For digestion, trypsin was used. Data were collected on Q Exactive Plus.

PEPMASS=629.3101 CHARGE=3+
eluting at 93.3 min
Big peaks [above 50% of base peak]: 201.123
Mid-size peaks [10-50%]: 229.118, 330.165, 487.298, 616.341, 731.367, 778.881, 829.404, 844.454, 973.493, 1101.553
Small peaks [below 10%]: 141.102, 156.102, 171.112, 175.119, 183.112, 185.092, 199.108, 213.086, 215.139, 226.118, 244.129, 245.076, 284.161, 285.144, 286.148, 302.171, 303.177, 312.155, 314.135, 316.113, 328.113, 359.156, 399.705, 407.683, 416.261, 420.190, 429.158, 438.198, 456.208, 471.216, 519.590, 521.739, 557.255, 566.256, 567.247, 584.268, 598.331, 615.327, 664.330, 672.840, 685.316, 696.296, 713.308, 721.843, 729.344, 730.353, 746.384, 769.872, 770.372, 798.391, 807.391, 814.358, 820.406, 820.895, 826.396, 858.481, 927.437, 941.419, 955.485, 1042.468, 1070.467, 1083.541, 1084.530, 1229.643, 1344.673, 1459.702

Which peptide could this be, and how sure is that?
  DITPDDKQELDEALQR (confident)

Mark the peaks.
TP-28 internal at 171.112; y1 at 175.119; PD-28 internal at 185.092; TP internal at 199.108; a2 at 201.123; PD internal at 213.086; IT internal at 215.139; b2 at 229.118; DK internal at 244.129; DE internal at 245.076; y2-17 at 286.148; a3 at 302.171; y2 at 303.177; b3-18 at 312.155; TPD internal at 314.135; DEA internal at 316.113; PDD internal at 328.113; b3 at 330.165; DDK internal at 359.156; y3 at 416.261; TPDD internal at 429.158; PDDK internal at 456.208; y4 at 487.298; y13(3+) at 519.590; b9(2+) at 521.739; PDDKQ internal at 584.268; y5-18 at 598.331; y10(2+) at 615.327; y5 at 616.341; y11-17(2+) at 664.330; y11(2+) at 672.840; PDDKQE internal at 713.308; y12-17(2+) at 721.843; y12(2+) at 730.353; y6 at 731.367; y13-18(2+) at 769.872; y13-17(2+) at 770.372; y13(2+) at 778.881; y14-18(2+) at 820.406; y14-17(2+) at 820.895; y14(2+) at 829.404; y7 at 844.454; y8-18 at 955.485; y8 at 973.493; b9 at 1042.468; y9-18 at 1083.541; y9-17 at 1084.530; y9 at 1101.553; y10 at 1229.643; y11 at 1344.673; y12 at 1459.702